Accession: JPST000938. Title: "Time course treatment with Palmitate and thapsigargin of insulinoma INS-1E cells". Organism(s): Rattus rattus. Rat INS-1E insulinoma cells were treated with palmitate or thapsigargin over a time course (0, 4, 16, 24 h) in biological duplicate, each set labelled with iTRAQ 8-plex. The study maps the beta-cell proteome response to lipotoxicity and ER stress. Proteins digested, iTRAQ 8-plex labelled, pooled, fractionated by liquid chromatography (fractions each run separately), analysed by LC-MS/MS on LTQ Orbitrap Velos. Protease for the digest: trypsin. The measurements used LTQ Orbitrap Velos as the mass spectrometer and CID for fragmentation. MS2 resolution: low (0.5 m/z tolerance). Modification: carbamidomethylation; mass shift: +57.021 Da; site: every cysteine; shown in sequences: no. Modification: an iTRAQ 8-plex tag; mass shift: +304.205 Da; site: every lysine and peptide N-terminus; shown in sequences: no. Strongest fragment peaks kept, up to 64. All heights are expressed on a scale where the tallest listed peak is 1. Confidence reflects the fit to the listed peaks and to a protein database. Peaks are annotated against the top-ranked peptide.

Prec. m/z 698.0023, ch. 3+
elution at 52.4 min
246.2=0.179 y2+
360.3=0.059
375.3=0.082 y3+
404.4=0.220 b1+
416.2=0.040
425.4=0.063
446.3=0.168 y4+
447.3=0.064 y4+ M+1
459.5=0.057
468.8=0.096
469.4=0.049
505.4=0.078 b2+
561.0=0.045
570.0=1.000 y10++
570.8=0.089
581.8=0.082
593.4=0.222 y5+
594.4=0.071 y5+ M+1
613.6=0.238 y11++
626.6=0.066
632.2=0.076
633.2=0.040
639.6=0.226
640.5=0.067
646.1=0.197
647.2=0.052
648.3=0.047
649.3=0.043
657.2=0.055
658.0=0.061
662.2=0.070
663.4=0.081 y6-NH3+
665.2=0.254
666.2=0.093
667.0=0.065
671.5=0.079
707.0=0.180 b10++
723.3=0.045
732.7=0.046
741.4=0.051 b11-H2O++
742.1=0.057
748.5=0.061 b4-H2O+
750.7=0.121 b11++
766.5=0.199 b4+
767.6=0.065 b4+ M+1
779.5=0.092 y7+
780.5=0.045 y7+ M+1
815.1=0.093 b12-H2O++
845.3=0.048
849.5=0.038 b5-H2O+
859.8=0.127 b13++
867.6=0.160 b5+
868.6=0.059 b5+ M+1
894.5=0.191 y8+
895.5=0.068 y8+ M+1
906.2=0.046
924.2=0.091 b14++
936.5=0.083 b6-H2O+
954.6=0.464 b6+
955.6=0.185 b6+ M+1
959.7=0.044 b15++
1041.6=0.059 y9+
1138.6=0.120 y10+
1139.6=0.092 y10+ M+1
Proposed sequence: VTCTTSPM[+15.9949]DVSFAEAR
Confidence: very strong, 99%
Formula: C80[13C]7H142N23[15N]O31S2; Monoisotopic mass: 2090.9919 Da; Intensity explained: 69%; Cleavages seen: 14 of 15; Order not shown by the fragments: C3-T4